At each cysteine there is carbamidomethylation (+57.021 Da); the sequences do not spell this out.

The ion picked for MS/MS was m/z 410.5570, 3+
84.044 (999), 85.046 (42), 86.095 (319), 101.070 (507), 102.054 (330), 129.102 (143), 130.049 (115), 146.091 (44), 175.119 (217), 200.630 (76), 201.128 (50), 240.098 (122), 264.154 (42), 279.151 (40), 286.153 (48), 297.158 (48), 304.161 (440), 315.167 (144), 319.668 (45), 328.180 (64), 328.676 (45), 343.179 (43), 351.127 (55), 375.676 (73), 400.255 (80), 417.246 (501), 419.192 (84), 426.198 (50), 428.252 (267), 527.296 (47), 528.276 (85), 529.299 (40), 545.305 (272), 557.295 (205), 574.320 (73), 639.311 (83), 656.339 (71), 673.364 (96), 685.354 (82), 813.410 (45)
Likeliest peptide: KADIEQQIER
Confidence: high, 99%
Modified residues: none
Molecular formula: C51H88N16O19
Precursor mass error: +6.5 ppm
Share of listed intensity explained: 83%
Bond coverage: 7 of 9
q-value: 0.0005
Protein's organism: Haloferax mediterranei
Observed mass: 1228.649 Da
Labelled peaks: {"84.044": "Imm-E-H2O", "85.046": "Imm-E-H2O isotope", "86.095": "Imm-L/I", "101.070": "Imm-Q", "102.054": "Imm-E", "175.119": "y1", "264.154": "y4-H2O++", "279.151": "b5++", "286.153": "y2-H2O", "297.158": "b3-H2O", "304.161": "y2", "315.167": "b3", "328.180": "y5-H2O++", "328.676": "y5-NH3++", "343.179": "b6++", "400.255": "a4", "417.246": "y3", "428.252": "b4", "527.296": "y4-H2O", "528.276": "b9++", "529.299": "a5", "545.305": "y4", "557.295": "b5", "656.339": "y5-NH3", "673.364": "y5", "685.354": "b6", "813.410": "b7"}

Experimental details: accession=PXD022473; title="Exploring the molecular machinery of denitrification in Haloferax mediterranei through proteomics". Sample origin: Haloferax mediterranei ATCC 33500. Experimental condition: strain: R-4 (ATCC 33500); material: membrane fraction (detergent micelles); genotype: wild type; treatment: anaerobic with 50 mM nitrate (denitrifying); time: 6 days anaerobic incubation; medium: 20% salt water with 0.5% yeast extract; extract: Triton X-100 solubilised membrane proteins; method: reversed-phase peptide LC, positive ESI QTOF, Auto MS/MS. The digest was prepared with trypsin. Fragmented by CID.